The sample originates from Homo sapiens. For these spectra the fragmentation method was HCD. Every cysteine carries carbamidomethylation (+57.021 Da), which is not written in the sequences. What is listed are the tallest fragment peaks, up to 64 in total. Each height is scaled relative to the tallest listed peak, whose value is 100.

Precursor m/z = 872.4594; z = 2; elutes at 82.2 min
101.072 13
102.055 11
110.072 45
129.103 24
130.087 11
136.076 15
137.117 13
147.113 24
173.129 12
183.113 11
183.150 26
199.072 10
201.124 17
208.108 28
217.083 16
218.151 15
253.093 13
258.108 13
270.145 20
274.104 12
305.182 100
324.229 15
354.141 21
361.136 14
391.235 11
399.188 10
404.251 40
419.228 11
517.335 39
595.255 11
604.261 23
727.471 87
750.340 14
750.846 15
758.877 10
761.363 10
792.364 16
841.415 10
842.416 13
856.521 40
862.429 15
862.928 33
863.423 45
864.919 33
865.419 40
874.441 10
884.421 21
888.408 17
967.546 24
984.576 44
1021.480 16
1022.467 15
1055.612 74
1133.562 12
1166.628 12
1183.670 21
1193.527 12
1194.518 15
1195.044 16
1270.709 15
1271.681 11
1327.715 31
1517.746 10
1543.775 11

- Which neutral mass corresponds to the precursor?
  The m/z less the proton mass (1.00728), all multiplied by 2, is 1742.904 Da.

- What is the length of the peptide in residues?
  The peptide has 17 residues.

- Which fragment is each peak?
  305.182 y3
727.471 y7
1055.612 y10
984.576 y9
404.251 y4
856.521 y8
517.335 y5
1327.715 y13
147.113 y1
967.546 y9-NH3
129.103 y1-H2O
1183.670 y11
270.145 b3-H2O
201.124 b2
888.408 b9
217.083 int. SE
1270.709 y12
324.229 int. PIL
218.151 y2
361.136 int. SSEG
258.108 int. QE
101.072 immonium Q
274.104 int. SEG
173.129 a2
183.113 b2-H2O
130.087 y1-NH3
102.055 immonium E
199.072 int. SE-H2O
399.188 b4-H2O

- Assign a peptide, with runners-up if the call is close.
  {"ISSEGSQAQEPILVSAK": "99%"}

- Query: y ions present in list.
  y1, y2, y3, y4, y5, y7, y8, y9, y10, y11, y12 and y13.